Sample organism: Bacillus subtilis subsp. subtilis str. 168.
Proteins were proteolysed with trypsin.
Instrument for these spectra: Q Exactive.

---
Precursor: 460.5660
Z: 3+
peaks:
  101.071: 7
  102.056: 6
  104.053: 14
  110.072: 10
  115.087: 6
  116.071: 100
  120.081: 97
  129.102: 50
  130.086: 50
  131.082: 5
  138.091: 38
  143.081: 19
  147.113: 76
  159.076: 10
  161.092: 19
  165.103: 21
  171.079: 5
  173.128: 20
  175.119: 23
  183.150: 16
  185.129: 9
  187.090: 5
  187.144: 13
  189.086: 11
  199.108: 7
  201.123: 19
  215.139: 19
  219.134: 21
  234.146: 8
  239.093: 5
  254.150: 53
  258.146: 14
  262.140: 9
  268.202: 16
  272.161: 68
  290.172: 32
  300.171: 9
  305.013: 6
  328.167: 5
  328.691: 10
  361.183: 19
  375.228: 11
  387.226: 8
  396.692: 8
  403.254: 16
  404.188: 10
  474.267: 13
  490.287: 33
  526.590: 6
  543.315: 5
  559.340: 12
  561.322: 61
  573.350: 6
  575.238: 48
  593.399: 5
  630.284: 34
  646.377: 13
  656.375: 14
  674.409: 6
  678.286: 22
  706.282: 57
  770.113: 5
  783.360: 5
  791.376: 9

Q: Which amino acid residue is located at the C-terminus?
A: Lysine (K).

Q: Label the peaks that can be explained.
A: 147.113 -> y1 +K | 290.172 -> y2 +E(+14.02) | 403.254 -> y3 +L | 490.287 -> y4 +S | 561.322 -> y5 +A | 674.409 -> y6 +I | 189.086 -> b2 +ST | 575.238 -> b5 +DRD | 706.282 -> b6 +M | 129.102 -> y1-H2O | 130.086 -> y1-NH3 | 272.161 -> y2-H2O | 543.315 -> y5-H2O | 171.079 -> b2-H2O | 161.092 -> a2 | 678.286 -> a6 | 104.053 -> M immonium

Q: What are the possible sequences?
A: STDRDMIASLE(+14.02)K
Certainty: 90%

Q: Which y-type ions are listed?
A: y1, y2, y3, y4, y5 and y6.

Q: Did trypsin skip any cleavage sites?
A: The count is 1, after R4.

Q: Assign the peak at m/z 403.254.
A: The peak at m/z 403.254 is y3: the last 3 residues (LEK), charge 1+.